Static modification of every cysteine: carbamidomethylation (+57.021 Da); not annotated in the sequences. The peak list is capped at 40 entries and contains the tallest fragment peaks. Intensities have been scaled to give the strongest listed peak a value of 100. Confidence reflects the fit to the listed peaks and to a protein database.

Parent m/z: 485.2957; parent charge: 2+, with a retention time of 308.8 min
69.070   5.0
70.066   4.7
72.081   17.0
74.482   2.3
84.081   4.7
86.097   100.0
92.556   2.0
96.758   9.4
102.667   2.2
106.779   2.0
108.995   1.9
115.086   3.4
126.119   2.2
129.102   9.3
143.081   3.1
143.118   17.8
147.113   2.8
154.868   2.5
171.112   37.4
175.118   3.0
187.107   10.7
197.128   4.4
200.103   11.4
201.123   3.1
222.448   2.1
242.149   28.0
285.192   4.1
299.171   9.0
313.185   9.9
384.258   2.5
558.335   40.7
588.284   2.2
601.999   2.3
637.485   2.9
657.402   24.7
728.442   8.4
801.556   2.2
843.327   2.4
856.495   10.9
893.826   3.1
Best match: IGAAVGNIVR
How sure: 99%
Runners-up: none close
Molecular formula: C42H76N14O12
Calculated monoisotopic mass: 968.5767 Da
Error: +0.1 ppm
Explained intensity: 79%
Cleavages seen: 6 of 9
Precursor neutral mass: 968.577 Da
Residues the ladder does not order: G6-V9
What each peak is:
69.070   5.0 [n/a]
70.066   4.7 [n/a]
72.081   17.0 [V immonium]
74.482   2.3 [n/a]
84.081   4.7 [n/a]
86.097   100.0 [L/I immonium]
92.556   2.0 [n/a]
96.758   9.4 [n/a]
102.667   2.2 [n/a]
106.779   2.0 [n/a]
108.995   1.9 [n/a]
115.086   3.4 [AA-CO internal]
126.119   2.2 [n/a]
129.102   9.3 [n/a]
143.081   3.1 [AA internal]
143.118   17.8 [a2]
147.113   2.8 [n/a]
154.868   2.5 [n/a]
171.112   37.4 [b2]
175.118   3.0 [y1]
187.107   10.7 [n/a]
197.128   4.4 [n/a]
200.103   11.4 [GAA internal]
201.123   3.1 [n/a]
222.448   2.1 [n/a]
242.149   28.0 [b3]
285.192   4.1 [a4]
299.171   9.0 [GAAV internal]
313.185   9.9 [b4]
384.258   2.5 [n/a]
558.335   40.7 [y5]
588.284   2.2 [n/a]
601.999   2.3 [n/a]
637.485   2.9 [n/a]
657.402   24.7 [y6]
728.442   8.4 [y7]
801.556   2.2 [n/a]
843.327   2.4 [n/a]
856.495   10.9 [y9]
893.826   3.1 [n/a]

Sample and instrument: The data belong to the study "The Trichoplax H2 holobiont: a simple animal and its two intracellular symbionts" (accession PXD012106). Species: Trichoplax sp. H2. The digesting enzyme was trypsin. Instrument and fragmentation method: Q Exactive, HCD.